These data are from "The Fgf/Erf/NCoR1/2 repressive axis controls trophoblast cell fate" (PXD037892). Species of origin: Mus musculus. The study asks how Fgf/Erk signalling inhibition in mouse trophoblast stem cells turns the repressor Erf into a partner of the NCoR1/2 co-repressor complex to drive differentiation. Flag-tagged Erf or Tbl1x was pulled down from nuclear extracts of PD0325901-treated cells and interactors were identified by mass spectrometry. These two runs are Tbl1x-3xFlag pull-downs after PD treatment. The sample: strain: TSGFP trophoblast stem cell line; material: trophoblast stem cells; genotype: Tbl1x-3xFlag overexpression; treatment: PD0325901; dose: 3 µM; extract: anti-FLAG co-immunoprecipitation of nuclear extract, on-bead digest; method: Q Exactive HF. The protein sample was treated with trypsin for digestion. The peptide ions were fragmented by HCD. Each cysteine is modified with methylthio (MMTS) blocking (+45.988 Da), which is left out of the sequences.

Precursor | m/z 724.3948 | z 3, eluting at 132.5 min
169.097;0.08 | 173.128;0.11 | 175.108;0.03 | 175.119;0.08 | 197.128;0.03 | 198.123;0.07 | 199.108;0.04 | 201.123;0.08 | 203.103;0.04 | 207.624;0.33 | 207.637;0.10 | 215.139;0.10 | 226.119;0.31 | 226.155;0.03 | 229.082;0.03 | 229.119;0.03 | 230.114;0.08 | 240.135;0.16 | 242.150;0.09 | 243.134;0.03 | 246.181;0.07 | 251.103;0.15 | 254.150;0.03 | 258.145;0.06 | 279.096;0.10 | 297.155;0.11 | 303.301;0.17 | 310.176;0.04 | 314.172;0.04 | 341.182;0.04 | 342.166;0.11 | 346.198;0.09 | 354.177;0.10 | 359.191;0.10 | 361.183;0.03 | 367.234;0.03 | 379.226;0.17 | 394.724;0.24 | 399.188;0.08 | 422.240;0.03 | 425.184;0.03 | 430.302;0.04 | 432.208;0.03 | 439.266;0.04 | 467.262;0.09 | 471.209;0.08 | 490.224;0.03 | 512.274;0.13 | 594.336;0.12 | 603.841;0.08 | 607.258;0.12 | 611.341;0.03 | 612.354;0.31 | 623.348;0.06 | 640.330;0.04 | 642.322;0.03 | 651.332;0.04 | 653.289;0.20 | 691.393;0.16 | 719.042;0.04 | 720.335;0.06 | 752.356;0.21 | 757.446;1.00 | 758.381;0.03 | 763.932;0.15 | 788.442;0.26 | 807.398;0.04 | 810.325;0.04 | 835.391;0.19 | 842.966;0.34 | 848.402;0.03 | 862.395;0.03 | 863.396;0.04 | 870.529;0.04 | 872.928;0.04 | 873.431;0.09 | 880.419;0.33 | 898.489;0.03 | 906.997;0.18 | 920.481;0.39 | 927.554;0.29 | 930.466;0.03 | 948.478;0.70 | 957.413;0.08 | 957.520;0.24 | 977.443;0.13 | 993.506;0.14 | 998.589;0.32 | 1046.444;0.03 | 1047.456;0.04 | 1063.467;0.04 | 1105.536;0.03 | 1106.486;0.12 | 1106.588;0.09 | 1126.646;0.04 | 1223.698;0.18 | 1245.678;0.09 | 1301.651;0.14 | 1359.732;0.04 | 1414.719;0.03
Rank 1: unknown
Observed mass: 2170.163 Da